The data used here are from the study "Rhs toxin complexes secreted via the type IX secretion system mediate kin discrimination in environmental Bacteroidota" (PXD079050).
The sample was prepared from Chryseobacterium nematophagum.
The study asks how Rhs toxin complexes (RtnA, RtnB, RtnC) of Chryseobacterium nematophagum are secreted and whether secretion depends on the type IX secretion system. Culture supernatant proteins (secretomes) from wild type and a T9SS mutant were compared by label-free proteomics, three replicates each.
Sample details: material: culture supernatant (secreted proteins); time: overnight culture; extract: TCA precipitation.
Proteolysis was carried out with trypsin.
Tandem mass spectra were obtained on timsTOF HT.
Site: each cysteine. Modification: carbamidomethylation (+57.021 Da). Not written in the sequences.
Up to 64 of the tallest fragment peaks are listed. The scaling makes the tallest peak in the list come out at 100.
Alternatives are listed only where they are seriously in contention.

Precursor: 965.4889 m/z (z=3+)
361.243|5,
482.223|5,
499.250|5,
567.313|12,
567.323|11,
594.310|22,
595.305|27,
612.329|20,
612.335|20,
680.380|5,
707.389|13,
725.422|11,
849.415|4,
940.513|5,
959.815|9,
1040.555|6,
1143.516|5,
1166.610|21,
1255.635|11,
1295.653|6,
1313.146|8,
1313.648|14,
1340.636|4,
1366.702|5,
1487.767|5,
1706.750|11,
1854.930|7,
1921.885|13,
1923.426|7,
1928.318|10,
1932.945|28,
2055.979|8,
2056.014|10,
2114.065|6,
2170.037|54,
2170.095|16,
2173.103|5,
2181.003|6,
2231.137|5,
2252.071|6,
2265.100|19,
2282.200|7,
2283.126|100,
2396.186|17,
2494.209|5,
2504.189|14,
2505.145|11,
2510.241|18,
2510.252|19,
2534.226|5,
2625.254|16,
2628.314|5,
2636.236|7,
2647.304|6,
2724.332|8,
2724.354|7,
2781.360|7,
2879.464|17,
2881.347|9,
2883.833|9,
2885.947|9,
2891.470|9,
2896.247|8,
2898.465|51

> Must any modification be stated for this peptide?
Modifications to report: none.

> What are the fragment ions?
361.243 y3, 1166.610 y10, 1295.653 y11, 1366.702 y12, 2055.979 y18, 2170.037 y19, 2283.126 y20, 2396.186 y21, 2510.241 y22, 1255.635 y22^2, 2625.254 y23, 1313.146 y23^2, 2724.332 y24, 2781.360 y25, 499.250 b5, 612.335 b6, 725.422 b7, 940.513 b9, 2534.226 b23, 2647.304 b24, 2265.100 y20-H2O, 482.223 b5-NH3, 595.305 b6-NH3, 959.815 prec-NH3^3, 1313.648 y23^2 iso1

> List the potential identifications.
* LGVDNILNTTQMIDAEGNIDYDKITK (near certain)

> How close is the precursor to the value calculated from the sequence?
The deviation from the calculated m/z of 965.4866 is +2.4 ppm.

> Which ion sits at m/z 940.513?
Assignment for m/z 940.513: b9, i.e. the first 9 residues (LGVDNILNT), charge 1+.

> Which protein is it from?
PorV/PorQ family protein (D1631_04900, A0A3M7LFF3), residues 106 to 131.